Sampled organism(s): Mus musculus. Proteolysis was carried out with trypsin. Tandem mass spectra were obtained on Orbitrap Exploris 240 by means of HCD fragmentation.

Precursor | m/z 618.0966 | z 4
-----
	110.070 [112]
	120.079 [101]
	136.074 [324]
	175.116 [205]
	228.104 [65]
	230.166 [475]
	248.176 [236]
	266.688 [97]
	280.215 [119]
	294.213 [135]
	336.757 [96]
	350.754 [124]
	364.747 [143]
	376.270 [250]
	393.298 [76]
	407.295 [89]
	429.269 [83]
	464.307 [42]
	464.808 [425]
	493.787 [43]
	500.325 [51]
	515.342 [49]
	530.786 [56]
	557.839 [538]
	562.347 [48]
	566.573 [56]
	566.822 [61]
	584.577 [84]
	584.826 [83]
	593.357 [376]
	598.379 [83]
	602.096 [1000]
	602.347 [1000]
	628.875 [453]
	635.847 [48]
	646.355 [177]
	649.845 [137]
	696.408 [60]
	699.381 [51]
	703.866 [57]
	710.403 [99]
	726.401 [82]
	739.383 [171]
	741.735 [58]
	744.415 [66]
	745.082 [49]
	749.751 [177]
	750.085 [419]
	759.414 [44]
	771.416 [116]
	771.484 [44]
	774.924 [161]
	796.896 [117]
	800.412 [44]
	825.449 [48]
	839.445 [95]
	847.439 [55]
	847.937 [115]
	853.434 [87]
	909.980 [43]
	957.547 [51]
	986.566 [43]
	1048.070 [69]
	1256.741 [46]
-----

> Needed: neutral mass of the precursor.
2468.357 Da, i.e. (m/z − 1.00728) × 4.

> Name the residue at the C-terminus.
Arginine (R).

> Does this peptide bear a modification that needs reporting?
Yes - a TMT 6/10/11-plex tag on the N-terminus, a TMT 6/10/11-plex tag on K1, oxidation on M13 and a TMT 6/10/11-plex tag on K14.

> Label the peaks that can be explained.
y1 at 175.116; y2^2+ at 266.688; b1^2+ at 294.213; b2^2+ at 350.754; b3^2+ at 407.295; b4^2+ at 464.808; b5^2+ at 500.325; b6^2+ at 557.839; b7^2+ at 593.357; b8 at 1256.741; b8^2+ at 628.875; b9^2+ at 710.403; b10^2+ at 774.924; b11^2+ at 839.445; y2-NH3 at 515.342; y6-CH4SO at 986.566; p-CH4SO^4+ at 602.096; imm Y at 136.074; whole tag at 230.166; p-CH4SO^4+ iso1 at 602.347

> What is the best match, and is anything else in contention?
(tmt)-K(tmt)LLDADAAYEELM(ox)K(tmt)R (0.99)

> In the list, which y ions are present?
y1 and y2.

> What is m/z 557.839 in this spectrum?
m/z 557.839 is due to b6^2+, that is, the first 6 residues (KLLDAD), charge 2+.